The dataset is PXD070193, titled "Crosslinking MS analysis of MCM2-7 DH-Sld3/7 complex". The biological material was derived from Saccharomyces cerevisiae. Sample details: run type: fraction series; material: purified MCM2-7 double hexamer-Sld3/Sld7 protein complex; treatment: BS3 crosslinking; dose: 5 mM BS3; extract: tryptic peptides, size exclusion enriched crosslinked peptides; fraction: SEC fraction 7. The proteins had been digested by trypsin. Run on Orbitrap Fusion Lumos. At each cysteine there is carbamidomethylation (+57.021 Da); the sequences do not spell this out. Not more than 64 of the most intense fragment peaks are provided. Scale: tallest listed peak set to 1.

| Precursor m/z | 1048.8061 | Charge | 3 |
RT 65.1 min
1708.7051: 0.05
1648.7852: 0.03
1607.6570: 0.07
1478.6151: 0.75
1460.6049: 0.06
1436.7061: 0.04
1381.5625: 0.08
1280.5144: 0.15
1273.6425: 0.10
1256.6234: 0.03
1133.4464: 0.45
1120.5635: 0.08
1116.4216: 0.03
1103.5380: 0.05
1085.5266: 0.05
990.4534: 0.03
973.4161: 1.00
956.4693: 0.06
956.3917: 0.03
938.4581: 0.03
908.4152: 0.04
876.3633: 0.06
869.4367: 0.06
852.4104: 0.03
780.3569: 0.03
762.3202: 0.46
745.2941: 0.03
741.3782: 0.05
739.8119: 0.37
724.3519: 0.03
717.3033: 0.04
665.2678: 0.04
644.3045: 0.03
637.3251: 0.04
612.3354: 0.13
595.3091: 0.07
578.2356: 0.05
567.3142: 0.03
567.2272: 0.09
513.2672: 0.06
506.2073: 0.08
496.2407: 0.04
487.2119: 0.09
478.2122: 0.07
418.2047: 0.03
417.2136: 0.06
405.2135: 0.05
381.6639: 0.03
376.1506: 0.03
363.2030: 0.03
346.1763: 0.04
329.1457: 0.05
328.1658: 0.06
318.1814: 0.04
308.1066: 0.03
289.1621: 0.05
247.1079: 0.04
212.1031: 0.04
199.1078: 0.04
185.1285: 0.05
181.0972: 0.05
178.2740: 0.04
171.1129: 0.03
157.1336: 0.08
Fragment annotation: no assignments
Candidate: no reliable match
Measured neutral mass: 3143.396 Da